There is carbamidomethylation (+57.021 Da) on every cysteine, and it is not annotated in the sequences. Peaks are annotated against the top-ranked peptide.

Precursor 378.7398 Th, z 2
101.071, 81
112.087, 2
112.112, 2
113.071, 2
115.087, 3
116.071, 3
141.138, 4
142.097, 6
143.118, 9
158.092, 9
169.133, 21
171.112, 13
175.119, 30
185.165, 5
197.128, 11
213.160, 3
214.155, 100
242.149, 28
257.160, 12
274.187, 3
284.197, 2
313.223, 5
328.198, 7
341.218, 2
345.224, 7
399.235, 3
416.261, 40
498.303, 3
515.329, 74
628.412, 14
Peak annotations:
175.119	y1+ +R
345.224	y3+ +LG
416.261	y4+ +A
515.329	y5+ +V
628.412	y6+ +L
242.149	b2+ +QL
341.218	b3+ +V
158.092	y1-NH3+
328.198	y3-NH3+
399.235	y4-NH3+
498.303	y5-NH3+
101.071	a1+
214.155	a2+
313.223	a3+
143.118	int VA-CO
171.112	int VA
185.165	int LV-CO
213.160	int LV
284.197	int LVA
112.087	R-NH3 immonium
Peptide call: QLVALGR (favoured) / AAVVAAVR (outside chance)
Precursor neutral mass: 755.465 Da

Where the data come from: For digestion, trypsin was used.